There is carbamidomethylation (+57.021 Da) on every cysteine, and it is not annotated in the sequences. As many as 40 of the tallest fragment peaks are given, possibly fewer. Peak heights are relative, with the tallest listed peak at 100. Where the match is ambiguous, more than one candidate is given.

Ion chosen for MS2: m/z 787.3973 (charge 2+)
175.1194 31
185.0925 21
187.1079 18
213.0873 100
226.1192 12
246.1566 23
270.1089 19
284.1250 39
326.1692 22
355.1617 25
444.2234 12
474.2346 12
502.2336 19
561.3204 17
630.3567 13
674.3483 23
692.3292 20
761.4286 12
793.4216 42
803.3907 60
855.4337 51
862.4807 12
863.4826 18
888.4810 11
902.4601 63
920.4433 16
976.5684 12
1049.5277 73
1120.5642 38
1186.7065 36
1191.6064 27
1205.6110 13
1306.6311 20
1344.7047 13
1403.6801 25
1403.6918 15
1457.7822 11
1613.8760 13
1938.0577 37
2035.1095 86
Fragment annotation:
y1: 175.1194
y2: 246.1566
internal-PDA: 284.1250
internal-IPD: 326.1692
internal-PDAA: 355.1617
internal-PDAAF: 502.2336
y6: 674.3483
y7: 803.3907
y8: 902.4601
y9: 1049.5277
y10: 1120.5642
y11: 1191.6064
y12: 1306.6311
y13: 1403.6801
Top candidate: GIPDAAFVEAIEDAR (near certain, 99%)
Chemical formula: C69H108N18O24
Explained intensity: 43%
Bonds covered: 10 of 14
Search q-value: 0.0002
Species: Streptomyces rimosus
Precursor neutral mass: 1572.780 Da
Residues whose order the peaks leave open: G1-I2, A10-D13

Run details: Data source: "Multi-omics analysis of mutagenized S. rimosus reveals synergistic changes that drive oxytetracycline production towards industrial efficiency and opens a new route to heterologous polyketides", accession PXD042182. The sample was prepared from Streptomyces rimosus subsp. rimosus. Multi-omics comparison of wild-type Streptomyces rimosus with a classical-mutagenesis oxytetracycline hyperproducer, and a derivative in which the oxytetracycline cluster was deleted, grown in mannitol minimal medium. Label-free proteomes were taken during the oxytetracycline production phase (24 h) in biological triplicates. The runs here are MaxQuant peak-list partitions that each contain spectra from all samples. Sample details: material: cells. The enzyme used for digestion was trypsin. Acquisition instrument: Q Exactive HF. The peak lists were processed by MaxQuant, which moves fragments of known charge to their 1+ m/z.